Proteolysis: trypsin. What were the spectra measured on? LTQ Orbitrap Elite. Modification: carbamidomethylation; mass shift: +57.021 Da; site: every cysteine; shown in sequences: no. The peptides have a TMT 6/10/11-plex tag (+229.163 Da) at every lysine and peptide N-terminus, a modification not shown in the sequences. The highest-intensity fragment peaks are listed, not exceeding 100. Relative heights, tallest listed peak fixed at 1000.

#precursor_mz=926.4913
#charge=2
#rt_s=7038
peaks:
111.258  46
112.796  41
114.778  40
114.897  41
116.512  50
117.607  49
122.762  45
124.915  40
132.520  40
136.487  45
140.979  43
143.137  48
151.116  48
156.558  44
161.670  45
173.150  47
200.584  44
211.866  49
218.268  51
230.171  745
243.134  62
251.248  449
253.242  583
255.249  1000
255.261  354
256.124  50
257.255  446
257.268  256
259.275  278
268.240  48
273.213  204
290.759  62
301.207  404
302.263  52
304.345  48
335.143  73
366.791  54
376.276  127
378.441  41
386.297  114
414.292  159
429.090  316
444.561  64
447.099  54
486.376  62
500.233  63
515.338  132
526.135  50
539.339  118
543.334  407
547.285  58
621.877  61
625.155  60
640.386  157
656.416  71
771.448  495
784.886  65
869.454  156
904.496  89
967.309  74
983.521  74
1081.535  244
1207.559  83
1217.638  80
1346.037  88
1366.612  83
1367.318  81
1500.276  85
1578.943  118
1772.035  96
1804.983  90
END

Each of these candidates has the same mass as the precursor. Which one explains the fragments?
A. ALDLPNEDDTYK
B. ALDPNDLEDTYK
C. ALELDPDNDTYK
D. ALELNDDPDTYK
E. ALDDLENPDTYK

Option C. The counts of b and y ions that match are 5 for A, 5 for B, 11 for C, 7 for D and 5 for E.

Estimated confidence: very strong
Annotated peaks: 230.171: cleaved tag, 273.213: a1+, 301.207: b1+, 376.276: y1+, 386.297: a2+, 414.292: b2+, 515.338: a3+, 539.339: y2+, 543.334: b3+, 640.386: y3+, 656.416: b4+, 771.448: b5+, 869.454: y5+, 983.521: b7+, 1081.535: y7+